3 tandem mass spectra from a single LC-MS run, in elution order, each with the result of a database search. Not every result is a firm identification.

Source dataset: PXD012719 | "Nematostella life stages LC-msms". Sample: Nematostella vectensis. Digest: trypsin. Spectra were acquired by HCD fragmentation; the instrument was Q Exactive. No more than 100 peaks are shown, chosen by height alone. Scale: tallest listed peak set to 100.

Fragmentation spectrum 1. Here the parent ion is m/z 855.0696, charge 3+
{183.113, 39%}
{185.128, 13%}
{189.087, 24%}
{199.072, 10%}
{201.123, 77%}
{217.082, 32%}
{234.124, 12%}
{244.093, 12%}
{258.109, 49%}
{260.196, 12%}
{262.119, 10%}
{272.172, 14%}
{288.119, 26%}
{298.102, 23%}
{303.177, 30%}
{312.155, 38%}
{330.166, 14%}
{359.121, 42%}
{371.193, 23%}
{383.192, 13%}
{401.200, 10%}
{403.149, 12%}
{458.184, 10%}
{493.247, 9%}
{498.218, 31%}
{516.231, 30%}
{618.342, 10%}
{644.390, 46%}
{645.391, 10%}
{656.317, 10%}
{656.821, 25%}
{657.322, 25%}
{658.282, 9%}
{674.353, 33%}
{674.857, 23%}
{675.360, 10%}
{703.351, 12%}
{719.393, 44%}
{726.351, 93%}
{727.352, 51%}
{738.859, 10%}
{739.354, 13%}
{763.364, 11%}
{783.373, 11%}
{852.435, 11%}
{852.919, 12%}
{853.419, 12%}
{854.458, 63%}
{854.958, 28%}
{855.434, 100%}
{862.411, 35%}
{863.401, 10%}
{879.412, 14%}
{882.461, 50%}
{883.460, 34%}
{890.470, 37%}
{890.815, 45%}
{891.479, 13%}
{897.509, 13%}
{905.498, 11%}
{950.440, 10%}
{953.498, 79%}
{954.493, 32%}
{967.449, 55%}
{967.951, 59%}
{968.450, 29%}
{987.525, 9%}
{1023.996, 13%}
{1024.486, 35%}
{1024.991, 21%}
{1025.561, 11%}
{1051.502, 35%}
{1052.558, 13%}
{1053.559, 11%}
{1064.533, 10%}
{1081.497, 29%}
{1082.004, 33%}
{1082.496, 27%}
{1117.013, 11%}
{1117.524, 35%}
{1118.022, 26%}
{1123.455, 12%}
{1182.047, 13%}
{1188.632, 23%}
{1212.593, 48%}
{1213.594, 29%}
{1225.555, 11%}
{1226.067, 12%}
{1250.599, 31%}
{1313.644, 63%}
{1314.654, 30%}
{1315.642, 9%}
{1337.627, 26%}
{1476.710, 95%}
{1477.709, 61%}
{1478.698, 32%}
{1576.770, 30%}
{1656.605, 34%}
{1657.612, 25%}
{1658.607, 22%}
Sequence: LSEADIDDGAVYTC[Carbamidomethyl]VAYTDDKLK via the M+1 peak (very strong)
Molecular formula: C110H172N26O42S
Peak assignments:
1476.710	y12
953.498	y8
201.123	b2
1313.644	y11
1477.709	y12 iso1
967.951	y17++ iso1
967.449	y17++
882.461	y7
1212.593	y10
719.393	y6
359.121	int. DDGA
183.113	b2-H2O
312.155	b3-H2O
1117.524	y20++ iso1
883.460	y7 iso1
1082.004	y19++ iso1
954.493	y8 iso1
217.082	int. SE
498.218	b5-H2O
516.231	b5
1314.654	y11 iso1
968.450	y17++ iso2
1081.497	y19++
1213.594	y10 iso1
1082.496	y19++ iso2
1118.022	y20++ iso2
288.119	int. SEA
657.322	y11++
189.087	int. SE-CO
330.166	b3
1023.996	y18++
1052.558	y9
383.192	b4-H2O
739.354	y12++ iso1
244.093	int. DGA
260.196	y2
403.149	int. SEAD
1117.013	y20++
852.435	y15++
1053.559	y9 iso1
199.072	int. SE-H2O
738.859	y12++
618.342	y5
401.200	b4

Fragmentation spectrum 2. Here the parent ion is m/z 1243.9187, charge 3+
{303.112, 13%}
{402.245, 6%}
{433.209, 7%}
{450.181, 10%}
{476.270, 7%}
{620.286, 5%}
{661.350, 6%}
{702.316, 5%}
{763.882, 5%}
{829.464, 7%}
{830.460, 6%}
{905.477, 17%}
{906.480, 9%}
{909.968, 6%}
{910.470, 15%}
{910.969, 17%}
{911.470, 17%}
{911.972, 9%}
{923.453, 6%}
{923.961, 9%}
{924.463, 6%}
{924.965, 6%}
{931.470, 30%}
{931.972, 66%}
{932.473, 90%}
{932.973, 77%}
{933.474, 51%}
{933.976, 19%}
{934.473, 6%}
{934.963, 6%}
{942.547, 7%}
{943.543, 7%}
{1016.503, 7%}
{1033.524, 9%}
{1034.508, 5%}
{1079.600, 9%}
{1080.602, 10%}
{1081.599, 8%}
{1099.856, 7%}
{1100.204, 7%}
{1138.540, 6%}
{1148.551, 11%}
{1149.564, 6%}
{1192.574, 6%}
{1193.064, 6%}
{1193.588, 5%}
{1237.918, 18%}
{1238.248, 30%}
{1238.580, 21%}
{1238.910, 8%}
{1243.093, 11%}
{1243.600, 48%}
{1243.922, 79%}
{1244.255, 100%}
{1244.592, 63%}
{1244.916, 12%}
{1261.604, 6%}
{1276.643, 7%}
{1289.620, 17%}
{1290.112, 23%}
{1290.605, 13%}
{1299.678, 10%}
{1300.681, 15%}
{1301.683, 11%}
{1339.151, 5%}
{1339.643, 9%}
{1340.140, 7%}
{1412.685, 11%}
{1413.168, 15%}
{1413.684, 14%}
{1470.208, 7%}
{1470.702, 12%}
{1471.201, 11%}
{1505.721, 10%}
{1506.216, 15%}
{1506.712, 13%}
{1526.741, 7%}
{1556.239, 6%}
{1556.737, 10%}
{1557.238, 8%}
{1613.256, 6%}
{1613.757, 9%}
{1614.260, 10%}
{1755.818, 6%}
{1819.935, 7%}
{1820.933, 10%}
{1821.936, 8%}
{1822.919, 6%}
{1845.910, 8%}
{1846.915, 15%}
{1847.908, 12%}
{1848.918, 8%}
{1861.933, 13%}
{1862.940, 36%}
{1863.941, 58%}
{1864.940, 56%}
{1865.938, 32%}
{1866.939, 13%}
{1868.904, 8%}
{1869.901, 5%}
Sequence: FGLDANTADFVGHAMALEINDSYKDQPFGQTVEK via the M+1 peak (very strong)
Molecular formula: C165H246N42O55S
Peak assignments:
1238.248	parent-NH3+++ iso1
1290.112	y23++ iso1
1238.580	parent-NH3+++ iso2
1237.918	parent-NH3+++
1289.620	y23++
905.477	y8
1506.216	y27++ iso1
1506.712	y27++ iso2
1290.605	y23++ iso2
1470.702	y26++ iso1
1412.685	y25++
1471.201	y26++ iso2
1148.551	y10
1556.737	y28++ iso1
1505.721	y27++
1614.260	y29++ iso2
1033.524	y9
1339.643	y24++ iso1
1613.757	y29++ iso1
906.480	y8 iso1
1238.910	parent-NH3+++ iso3
1557.238	y28++ iso2
1868.904	y16
1016.503	y9-NH3
476.270	y4
1470.208	y26++
433.209	b4
1340.140	y24++ iso2
1276.643	y11
1526.741	y13
661.350	y6
1149.564	y10 iso1
1613.256	y29++
934.963	y16++
1556.239	y28++
1192.574	y21++
1755.818	y15
763.882	y13++
1869.901	y16 iso1
702.316	b7-NH3
1339.151	y24++

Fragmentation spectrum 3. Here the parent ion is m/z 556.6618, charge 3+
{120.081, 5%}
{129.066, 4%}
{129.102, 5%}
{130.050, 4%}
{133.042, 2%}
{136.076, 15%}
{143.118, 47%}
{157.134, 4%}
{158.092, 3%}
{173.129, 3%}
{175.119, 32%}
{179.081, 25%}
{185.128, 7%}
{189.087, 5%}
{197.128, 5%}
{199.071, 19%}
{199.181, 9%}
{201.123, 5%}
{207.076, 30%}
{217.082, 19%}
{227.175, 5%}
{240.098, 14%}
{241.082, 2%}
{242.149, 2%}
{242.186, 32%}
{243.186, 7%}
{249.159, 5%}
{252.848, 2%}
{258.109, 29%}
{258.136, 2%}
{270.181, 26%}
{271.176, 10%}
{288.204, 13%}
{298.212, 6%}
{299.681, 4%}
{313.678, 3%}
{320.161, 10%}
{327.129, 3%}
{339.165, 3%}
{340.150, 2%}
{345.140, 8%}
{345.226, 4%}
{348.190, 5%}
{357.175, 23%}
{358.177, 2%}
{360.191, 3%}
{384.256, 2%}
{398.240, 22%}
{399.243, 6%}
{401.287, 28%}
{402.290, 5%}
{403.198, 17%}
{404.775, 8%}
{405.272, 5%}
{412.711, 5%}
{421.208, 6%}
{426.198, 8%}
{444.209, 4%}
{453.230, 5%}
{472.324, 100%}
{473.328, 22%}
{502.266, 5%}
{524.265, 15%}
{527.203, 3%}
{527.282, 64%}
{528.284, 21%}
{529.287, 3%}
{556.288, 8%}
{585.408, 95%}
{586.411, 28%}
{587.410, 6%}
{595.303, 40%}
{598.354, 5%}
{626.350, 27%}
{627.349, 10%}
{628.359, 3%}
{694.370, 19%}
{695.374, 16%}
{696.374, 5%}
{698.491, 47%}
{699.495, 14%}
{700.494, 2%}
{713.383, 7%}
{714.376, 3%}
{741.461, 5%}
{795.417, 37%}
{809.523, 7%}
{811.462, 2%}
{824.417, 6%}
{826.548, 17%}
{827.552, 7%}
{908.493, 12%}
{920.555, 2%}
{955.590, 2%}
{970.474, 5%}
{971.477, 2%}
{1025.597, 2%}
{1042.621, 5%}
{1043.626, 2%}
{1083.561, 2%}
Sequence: [Carbamidomethyl]-IVQEVSEQLIALLR (moderate)
Peak assignments:
472.324	y4
585.408	y5
527.282	b4
698.491	y6
143.118	a1
175.119	y1
242.186	a2
258.109	int. QE
586.411	y5 iso1
401.287	y3
626.350	b5
270.181	b2
357.175	int. VQE
473.328	y4 iso1
398.240	b3
528.284	b4 iso1
199.071	int. SE-H2O
217.082	int. SE
826.548	y7
699.495	y6 iso1
240.098	int. QE-H2O
288.204	y2
271.176	y2-NH3
627.349	b5 iso1
199.181	int. LI-CO
345.140	int. SEQ
827.552	y7 iso1
713.383	b6
185.128	int. IA
809.523	y7-NH3
243.186	a2 iso1
824.417	b7-H2O
399.243	b3 iso1
298.212	int. LIA
587.410	y5 iso2
1042.621	y9
189.087	int. SE-CO
402.290	y3 iso1
227.175	int. LI
970.474	b8
598.354	a5
444.209	int. QEVS
157.134	int. IA-CO
529.287	b4 iso2
327.129	int. SEQ-H2O
158.092	y1-NH3
339.165	int. VQE-H2O
358.177	int. VQE iso1
955.590	y8
242.149	int. QL
1043.626	y9 iso1
1083.561	b9
384.256	y3-NH3
700.494	y6 iso2
1025.597	y9-NH3
971.477	b8 iso1